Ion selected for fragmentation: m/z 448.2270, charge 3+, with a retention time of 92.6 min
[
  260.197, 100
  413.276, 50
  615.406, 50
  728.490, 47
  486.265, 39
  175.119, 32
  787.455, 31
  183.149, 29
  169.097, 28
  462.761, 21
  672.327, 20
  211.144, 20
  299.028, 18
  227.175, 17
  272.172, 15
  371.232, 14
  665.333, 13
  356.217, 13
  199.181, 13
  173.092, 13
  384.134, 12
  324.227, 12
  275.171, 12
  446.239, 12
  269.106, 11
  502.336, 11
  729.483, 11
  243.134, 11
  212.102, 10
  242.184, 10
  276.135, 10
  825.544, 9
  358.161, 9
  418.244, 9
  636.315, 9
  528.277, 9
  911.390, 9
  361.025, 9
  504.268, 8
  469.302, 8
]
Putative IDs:
1. ATDMHGLLEDLK, very strong
Modified residues: none; Explained intensity: 30%; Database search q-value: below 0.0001; From protein: histidine kinase (SPO3297, Q5LNB5); Location: 366-377; Order taken from the database: G6-L8, E9-D10, L11-K12
Peaks accounted for: y2 (260.197), y7 (787.455), y8^2 (462.761), internal-LLE (356.217), b2 (173.092), internal-DMH (384.134), y2-H2O (242.184), internal-LED (358.161), y11^2 (636.315), y9^2 (528.277), y4 (504.268)

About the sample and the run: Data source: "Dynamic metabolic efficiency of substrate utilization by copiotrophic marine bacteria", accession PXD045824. The study covers Alteromonas macleodii and Ruegeria pomeroyi DSS-3. Conditions of this sample: strain: DSS-3; material: cells; medium: acetate. The peptides come from proteins digested with trypsin. Acquired on Orbitrap Fusion.